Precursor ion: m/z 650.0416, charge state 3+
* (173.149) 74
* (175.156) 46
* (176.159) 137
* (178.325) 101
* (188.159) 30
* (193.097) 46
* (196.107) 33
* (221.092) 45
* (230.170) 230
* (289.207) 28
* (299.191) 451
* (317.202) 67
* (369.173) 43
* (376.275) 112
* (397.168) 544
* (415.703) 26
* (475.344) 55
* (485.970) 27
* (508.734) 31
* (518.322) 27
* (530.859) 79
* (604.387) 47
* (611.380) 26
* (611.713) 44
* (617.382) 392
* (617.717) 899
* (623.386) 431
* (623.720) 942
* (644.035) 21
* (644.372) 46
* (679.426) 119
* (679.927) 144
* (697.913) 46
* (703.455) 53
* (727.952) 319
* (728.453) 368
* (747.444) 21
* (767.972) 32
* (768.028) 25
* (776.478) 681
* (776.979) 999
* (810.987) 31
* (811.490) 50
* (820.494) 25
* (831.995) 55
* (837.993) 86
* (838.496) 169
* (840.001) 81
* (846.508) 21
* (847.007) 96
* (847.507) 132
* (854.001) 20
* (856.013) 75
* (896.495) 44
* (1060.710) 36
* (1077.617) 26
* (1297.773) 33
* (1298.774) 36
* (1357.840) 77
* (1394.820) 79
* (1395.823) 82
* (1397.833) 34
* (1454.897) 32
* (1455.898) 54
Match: (+229.16)-S(+79.97)PPPAEK(+229.16)VEVK(+229.16) (confidence 0.99)
Intensity explained: 48% | Backbone bonds with an ion: 8 of 10 | Protein's organism: Mus musculus | Stretches of unproven order: P4-E6
Peak annotations:
* (173.149) 74 <?>
* (175.156) 46 <?>
* (176.159) 137 <?>
* (178.325) 101 <?>
* (188.159) 30 <?>
* (193.097) 46 <?>
* (196.107) 33 <?>
* (221.092) 45 <?>
* (230.170) 230 <intact tag>
* (289.207) 28 <?>
* (299.191) 451 <?>
* (317.202) 67 <?>
* (369.173) 43 <a1>
* (376.275) 112 <y1>
* (397.168) 544 <b1>
* (415.703) 26 <?>
* (475.344) 55 <y2>
* (485.970) 27 <?>
* (508.734) 31 <?>
* (518.322) 27 <?>
* (530.859) 79 <y5²⁺>
* (604.387) 47 <y3>
* (611.380) 26 <?>
* (611.713) 44 <?>
* (617.382) 392 <prec-H3PO4³⁺>
* (617.717) 899 <?>
* (623.386) 431 <?>
* (623.720) 942 <?>
* (644.035) 21 <prec-H2O³⁺>
* (644.372) 46 <prec-NH3³⁺>
* (679.426) 119 <y8²⁺>
* (679.927) 144 <y8²⁺ iso1>
* (697.913) 46 <?>
* (703.455) 53 <y4>
* (727.952) 319 <y9²⁺>
* (728.453) 368 <y9²⁺ iso1>
* (747.444) 21 <?>
* (767.972) 32 <y10-NH3²⁺>
* (768.028) 25 <?>
* (776.478) 681 <y10²⁺>
* (776.979) 999 <y10²⁺ iso1>
* (810.987) 31 <?>
* (811.490) 50 <?>
* (820.494) 25 <?>
* (831.995) 55 <?>
* (837.993) 86 <?>
* (838.496) 169 <?>
* (840.001) 81 <?>
* (846.508) 21 <?>
* (847.007) 96 <?>
* (847.507) 132 <?>
* (854.001) 20 <?>
* (856.013) 75 <?>
* (896.495) 44 <?>
* (1060.710) 36 <y5>
* (1077.617) 26 <?>
* (1297.773) 33 <?>
* (1298.774) 36 <?>
* (1357.840) 77 <y8>
* (1394.820) 79 <?>
* (1395.823) 82 <?>
* (1397.833) 34 <?>
* (1454.897) 32 <y9>
* (1455.898) 54 <y9 iso1>

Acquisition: The material is from Mus musculus. The sample: strain: C57BL/6J; material: quadriceps muscle; extract: TiO2 phosphopeptide enrichment (acetyl-lysine flow-through); sex: female; mixed groups: young, aged, aged + Corylin, pooled reference. Proteins were subjected to digestion with trypsin. MS used: Orbitrap Fusion Lumos.